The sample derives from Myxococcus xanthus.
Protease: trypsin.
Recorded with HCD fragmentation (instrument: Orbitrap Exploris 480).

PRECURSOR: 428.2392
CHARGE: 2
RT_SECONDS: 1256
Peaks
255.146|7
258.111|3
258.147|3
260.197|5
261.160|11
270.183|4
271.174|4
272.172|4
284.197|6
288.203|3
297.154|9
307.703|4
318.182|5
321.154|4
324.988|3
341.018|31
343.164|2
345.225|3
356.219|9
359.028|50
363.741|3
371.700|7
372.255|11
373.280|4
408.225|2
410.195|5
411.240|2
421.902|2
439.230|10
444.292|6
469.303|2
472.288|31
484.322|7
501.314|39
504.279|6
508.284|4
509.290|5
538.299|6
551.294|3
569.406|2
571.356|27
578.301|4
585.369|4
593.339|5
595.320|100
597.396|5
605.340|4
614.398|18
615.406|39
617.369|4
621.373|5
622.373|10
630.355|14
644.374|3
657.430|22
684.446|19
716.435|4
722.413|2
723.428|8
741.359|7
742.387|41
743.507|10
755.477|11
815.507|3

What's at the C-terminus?
Residue: arginine (R).

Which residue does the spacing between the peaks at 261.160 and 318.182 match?
Peak-to-peak difference 57.022; matches glycine (G), residue mass 57.021.

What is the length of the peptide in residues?
Its length is 7 residues.

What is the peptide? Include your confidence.
LFGVTYR
Match probability: 95%

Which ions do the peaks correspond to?
y3 = 439.23, y4 = 538.30, y5 = 595.32, y6 = 742.39, y6^2 = 371.70, b2 = 261.16, b3 = 318.18, y2-NH3 = 321.15, internal GVT = 258.15

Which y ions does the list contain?
y3, y4, y5 and y6.

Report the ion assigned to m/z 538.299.
m/z 538.299, ion y4, the last 4 residues (VTYR), charge 1+.

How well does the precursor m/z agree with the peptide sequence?
Using the theoretical m/z of 428.2398, one obtains an error of -1.4 ppm.